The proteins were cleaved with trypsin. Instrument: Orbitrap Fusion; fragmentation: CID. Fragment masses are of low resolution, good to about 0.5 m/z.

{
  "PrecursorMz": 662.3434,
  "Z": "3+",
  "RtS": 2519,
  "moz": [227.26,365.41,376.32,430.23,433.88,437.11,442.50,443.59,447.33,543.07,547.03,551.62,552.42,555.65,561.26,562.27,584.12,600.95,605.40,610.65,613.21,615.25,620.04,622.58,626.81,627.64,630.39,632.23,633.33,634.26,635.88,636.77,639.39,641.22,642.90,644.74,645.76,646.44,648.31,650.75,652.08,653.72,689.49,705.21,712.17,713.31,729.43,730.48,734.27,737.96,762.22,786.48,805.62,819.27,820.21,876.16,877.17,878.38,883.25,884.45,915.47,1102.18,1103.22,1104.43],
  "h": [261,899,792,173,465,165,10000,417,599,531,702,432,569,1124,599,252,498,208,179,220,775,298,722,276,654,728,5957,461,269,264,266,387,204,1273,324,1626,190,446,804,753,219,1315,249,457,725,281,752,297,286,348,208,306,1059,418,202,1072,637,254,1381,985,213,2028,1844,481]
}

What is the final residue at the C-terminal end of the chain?
The residue is lysine (K).

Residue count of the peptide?
Residue count: 17.

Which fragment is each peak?
376.32 y1 +K[TMT6plex], 447.33 y2 +A, 561.26 y3 +N, 729.43 y5 +PA, 365.41 y5++, 786.48 y6 +G, 883.25 y7 +P, 442.50 y7++, 555.65 y9++ +PE, 641.22 y12++ +GGG, 762.22 b6, 819.27 b7 +G, 876.16 b8 +G, 1102.18 b10 +PE, 805.62 b16++, 615.25 y4-NH3, 562.27 y3 M+1, 730.48 y5 M+1, 820.21 b7 M+1, 877.17 b8 M+1

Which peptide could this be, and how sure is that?
[TMT6plex]-SAMGEGGGPEPGPANAK[TMT6plex]
Probability: 0.99
Close rivals: none close

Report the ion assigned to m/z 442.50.
m/z 442.50 = y7++; the last 7 residues (PGPANAK), charge 2+.

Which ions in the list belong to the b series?
b6, b7, b8, b10 and b16.

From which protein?
Amyloid beta precursor protein binding family B member 1 (APBB1, O00213), residues 52 to 68.

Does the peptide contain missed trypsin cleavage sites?
There are none.